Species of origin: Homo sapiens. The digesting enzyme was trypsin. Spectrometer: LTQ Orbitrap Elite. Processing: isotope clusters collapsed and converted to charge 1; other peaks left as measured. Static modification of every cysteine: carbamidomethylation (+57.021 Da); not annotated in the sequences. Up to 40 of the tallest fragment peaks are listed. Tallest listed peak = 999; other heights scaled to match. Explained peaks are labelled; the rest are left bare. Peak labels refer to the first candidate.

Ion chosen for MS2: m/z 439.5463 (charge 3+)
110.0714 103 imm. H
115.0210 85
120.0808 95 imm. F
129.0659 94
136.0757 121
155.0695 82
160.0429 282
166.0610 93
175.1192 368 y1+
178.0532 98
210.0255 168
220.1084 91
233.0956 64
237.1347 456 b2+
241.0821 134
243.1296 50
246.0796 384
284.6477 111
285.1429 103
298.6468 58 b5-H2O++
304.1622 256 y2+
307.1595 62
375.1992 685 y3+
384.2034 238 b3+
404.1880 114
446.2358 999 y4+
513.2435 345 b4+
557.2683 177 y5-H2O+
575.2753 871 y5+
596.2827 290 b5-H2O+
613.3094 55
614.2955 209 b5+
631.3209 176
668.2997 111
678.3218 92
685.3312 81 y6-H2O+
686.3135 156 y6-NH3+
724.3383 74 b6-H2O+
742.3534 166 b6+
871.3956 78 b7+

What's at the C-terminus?
It is arginine (R).

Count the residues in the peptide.
It has 11 residues.

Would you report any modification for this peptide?
None to report.

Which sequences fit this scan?
VHFETQEAAER
Chance of being right: 0.99

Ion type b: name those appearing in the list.
b2, b3, b4, b5, b6 and b7.